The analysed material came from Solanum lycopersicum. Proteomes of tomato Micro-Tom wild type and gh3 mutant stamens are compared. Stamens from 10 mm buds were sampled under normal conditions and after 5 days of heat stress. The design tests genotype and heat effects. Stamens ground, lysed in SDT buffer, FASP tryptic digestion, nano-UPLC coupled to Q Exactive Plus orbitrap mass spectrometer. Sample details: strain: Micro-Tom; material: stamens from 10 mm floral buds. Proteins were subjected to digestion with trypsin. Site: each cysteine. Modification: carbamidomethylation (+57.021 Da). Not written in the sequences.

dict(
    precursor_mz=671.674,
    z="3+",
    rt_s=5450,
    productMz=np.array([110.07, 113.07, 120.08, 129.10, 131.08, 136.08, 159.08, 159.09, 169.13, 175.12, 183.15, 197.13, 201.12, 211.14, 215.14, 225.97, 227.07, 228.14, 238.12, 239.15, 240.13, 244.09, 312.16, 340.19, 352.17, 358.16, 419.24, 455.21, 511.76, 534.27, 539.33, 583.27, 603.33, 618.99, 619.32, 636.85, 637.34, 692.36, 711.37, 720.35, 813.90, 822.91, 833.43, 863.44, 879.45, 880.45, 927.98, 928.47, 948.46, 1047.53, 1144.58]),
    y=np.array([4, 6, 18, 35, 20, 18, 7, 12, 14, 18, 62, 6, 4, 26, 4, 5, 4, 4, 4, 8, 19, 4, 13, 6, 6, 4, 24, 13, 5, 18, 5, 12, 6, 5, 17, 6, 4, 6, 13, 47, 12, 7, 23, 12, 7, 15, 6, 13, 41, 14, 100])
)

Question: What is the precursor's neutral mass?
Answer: The neutral mass is 2012.000 Da, from (m/z − 1.00728) × 3.

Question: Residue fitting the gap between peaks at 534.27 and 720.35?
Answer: Gap: 186.08 | Match: tryptophan (W) | Residue mass: 186.08

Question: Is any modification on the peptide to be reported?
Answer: Modifications to report: none.

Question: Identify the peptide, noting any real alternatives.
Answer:
1. GTPLEDQKPVDIWDMIR (99%)

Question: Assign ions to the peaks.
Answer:
- 175.12: y(1)
- 419.24: y(3)
- 534.27: y(4)
- 720.35: y(5)
- 833.43: y(6)
- 948.46: y(7)
- 1047.53: y(8)
- 1144.58: y(9)
- 636.85: y(10)^2+
- 822.91: y(13)^2+
- 879.45: y(14)^2+
- 927.98: y(15)^2+
- 618.99: y(15)^3+
- 159.08: b(2)
- 352.17: y(5)-NH3^2+
- 692.36: y(11)-NH3^2+
- 813.90: y(13)-H2O^2+
- 238.12: b(3)-H2O
- 131.08: a(2)
- 228.14: a(3)
- 169.13: int. PV-CO
- 183.15: int. PL-CO
- 197.13: int. PV
- 211.14: int. PL
- 244.09: int. DQ
- 312.16: int. PVD
- 340.19: int. PLE
- 358.16: int. LED
- 455.21: int. PLED
- 583.27: int. PLEDQ
- 711.37: int. PLEDQK
- 159.09: imm W